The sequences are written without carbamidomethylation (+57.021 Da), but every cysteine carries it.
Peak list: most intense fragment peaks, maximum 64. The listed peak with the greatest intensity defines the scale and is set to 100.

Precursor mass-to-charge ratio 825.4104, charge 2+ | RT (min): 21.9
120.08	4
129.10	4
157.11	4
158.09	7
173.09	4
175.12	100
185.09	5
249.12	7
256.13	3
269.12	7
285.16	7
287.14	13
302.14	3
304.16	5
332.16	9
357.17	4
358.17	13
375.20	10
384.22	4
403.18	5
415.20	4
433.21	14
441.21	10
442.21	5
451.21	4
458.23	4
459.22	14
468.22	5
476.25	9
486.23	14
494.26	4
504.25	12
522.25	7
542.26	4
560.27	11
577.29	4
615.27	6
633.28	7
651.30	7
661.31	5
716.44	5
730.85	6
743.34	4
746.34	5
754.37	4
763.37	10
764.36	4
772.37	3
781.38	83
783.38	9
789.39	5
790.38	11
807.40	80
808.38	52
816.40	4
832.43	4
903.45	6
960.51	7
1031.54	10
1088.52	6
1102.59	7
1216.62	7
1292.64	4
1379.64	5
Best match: AASGFNAAEDAQTLRK
Reliability: 90%
Other possibilities: none in contention
PTMs: none
Monoisotopic mass: 1648.8169 Da
Precursor error: -6.5 ppm
Intensity explained: 22%
Bond coverage: 7 of 15
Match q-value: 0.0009
Taxon: Bos taurus
Observed mass: 1648.806 Da
Order taken from the database: S3-G4, E9-D10, A11-K16
What each peak is:
| m/z | ion |
|---|---|
| 781.38 | y15-NH3(2+) |
| 287.14 | b4 |
| 1031.54 | y9 |
| 1102.59 | y10 |
| 1216.62 | y11 |
| 960.51 | y8 |
| 269.12 | b4-H2O |
| 716.44 | y6 |
| 816.40 | prec-H2O(2+) |
| 754.37 | y14(2+) |
| 129.10 | y1-H2O |
| 120.08 | imm(F) |

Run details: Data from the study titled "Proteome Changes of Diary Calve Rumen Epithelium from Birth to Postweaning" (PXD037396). The specimen is from Bos taurus. Sample conditions: strain: Holstein; material: rumen epithelium. The enzyme used for digestion was trypsin. Note that the data were acquired on Q Exactive HF with HCD fragmentation.